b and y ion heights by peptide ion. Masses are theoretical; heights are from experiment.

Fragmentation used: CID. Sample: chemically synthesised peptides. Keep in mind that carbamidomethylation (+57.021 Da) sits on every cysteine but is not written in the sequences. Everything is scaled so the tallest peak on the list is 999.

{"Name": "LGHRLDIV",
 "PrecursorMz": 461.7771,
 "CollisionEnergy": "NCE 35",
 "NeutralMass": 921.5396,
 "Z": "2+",
 "ions": [[231.170,50,"y2"],[232.640,10,"b4++"],[308.172,30,"b3"],[346.696,350,"b6++"],[376.724,390,"y6++"],[403.238,999,"b7++"],[405.235,150,"y7++"],[577.357,30,"b5"],[615.382,50,"y5"],[692.384,160,"b6"],[752.441,30,"y6"],[805.468,90,"b7"],[809.463,20,"y7"]]}

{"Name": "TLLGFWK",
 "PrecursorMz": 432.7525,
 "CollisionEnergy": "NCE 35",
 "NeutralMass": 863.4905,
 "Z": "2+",
 "ions": [[215.139,370,"b2"],[325.687,10,"y5++"],[328.223,80,"b3"],[480.261,20,"y3"],[537.282,210,"y4"],[650.366,999,"y5"]]}

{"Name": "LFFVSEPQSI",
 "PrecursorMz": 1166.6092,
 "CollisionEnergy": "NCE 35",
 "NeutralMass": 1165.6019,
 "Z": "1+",
 "ions": [[408.228,30,"b3"],[444.245,999,"y4"],[507.297,40,"b4"],[573.288,50,"y5"],[594.329,20,"b5"],[660.320,150,"y6"],[723.371,380,"b6"],[759.388,60,"y7"],[906.457,190,"y8"],[948.483,100,"b8"],[1035.515,330,"b9"],[1053.525,50,"y9"]]}

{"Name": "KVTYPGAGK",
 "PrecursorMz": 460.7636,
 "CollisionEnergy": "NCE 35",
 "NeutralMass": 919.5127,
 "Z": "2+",
 "ions": [[147.113,220,"y1"],[204.134,20,"y2"],[228.171,80,"b2"],[246.644,20,"b4++"],[275.171,160,"y3"],[296.658,20,"y6++"],[329.218,90,"b3"],[347.182,80,"y7++"],[359.200,869,"b7++"],[387.711,999,"b8++"],[396.716,80,"y8++"],[429.246,130,"y5"],[492.282,20,"b4"],[589.334,30,"b5"],[592.309,10,"y6"],[646.356,370,"b6"],[693.357,20,"y7"],[717.393,140,"b7"],[774.414,509,"b8"],[792.425,310,"y8"]]}